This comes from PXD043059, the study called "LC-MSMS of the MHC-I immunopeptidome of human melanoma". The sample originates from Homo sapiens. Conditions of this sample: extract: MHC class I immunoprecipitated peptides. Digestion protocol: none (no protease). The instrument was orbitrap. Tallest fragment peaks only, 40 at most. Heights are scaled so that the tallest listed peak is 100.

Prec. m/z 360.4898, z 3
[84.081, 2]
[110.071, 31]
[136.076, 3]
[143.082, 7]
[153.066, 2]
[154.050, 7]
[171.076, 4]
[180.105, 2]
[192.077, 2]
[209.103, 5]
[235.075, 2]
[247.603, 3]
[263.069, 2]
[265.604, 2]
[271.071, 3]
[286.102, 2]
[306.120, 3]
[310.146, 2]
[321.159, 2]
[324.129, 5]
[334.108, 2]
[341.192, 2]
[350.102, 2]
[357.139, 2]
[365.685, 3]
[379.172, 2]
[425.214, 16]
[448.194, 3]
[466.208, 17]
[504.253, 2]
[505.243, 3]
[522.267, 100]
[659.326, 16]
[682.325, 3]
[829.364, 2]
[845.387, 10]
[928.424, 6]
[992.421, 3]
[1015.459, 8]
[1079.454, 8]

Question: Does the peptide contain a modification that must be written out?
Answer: Yes, specifically oxidation on M2.

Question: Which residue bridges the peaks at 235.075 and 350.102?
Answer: Spacing 115.027 -> aspartate (D), residue mass 115.027.

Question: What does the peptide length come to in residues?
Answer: It contains 9 residues.

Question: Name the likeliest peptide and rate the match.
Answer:
- SM[Oxidation]DAHPSRY [99%]

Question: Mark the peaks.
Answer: {"imm. H": 110.071, "imm. Y": 136.076, "b2-CH4SO": 171.076, "int AH": 209.103, "b2": 235.075, "int M[Oxidation]D": 263.069, "b3-CH4SO": 286.102, "y2-NH3": 321.159, "int DAH": 324.129, "int M[Oxidation]DA": 334.108, "int PSR": 341.192, "b3": 350.102, "b4-CH4SO": 357.139, "y6^2": 365.685, "y3": 425.214, "y4-H2O": 504.253, "y4-NH3": 505.243, "y4": 522.267, "y5": 659.326, "y7": 845.387, "y8-CH4SO": 928.424, "y8": 992.421, "p": 1079.454}

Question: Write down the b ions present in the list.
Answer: b2 and b3.

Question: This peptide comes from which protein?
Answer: Protein argonaute-3 (AGO3, Q9H9G7), residues 618 to 626; the same sequence is also encoded elsewhere (other genes: 1).